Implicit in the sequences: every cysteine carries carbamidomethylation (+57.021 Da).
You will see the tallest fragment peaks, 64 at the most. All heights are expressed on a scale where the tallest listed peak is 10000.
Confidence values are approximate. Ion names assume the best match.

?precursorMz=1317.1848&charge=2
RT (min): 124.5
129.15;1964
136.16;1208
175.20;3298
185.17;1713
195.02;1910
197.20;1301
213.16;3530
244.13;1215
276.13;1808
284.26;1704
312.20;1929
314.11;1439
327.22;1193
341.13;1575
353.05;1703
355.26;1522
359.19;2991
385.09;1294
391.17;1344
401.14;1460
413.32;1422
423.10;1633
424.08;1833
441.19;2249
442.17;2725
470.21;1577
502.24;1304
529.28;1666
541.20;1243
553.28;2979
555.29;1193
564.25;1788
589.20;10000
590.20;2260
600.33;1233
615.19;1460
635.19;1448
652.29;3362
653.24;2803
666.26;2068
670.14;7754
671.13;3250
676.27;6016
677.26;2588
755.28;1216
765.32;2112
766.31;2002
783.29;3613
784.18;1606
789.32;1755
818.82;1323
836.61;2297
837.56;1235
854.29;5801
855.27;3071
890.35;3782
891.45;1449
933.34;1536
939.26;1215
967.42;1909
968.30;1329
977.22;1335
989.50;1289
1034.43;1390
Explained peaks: [(195.02, "b2-H2O"), (213.16, "b2"), (276.13, "y2"), (312.20, "b3"), (391.17, "y3"), (423.10, "b4-H2O"), (441.19, "b4"), (555.29, "b5"), (589.20, "y5"), (590.20, "y5 M+1"), (652.29, "b6-H2O"), (670.14, "b6"), (671.13, "b6 M+1"), (676.27, "y6"), (677.26, "y6 M+1"), (755.28, "a7"), (765.32, "b7-H2O"), (783.29, "b7"), (784.18, "b7 M+1"), (789.32, "y7"), (854.29, "b8"), (855.27, "b8 M+1"), (890.35, "y8"), (891.45, "y8 M+1"), (967.42, "b9"), (968.30, "b9 M+1"), (989.50, "y9")]
Match: (ac)-LGVENDIALLNYLSSVTLSPTDKE
Posterior probability: 0.85
Mods: acetylation on the N-terminus
Elemental formula: C116H189N27O42
Monoisotopic mass: 2632.3483 Da
Mass error: +2.5 ppm
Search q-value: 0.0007
Precursor neutral mass: 2632.355 Da

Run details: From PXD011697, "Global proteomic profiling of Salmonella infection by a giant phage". The sample originates from Salmonella phage SPN3US. The sample: material: cells; medium: M9CA medium with glucose. Protein cleavage by trypsin. Spectra were acquired on Orbitrap Fusion Lumos. Fragments were measured at unit resolution, so match them within 0.5 m/z.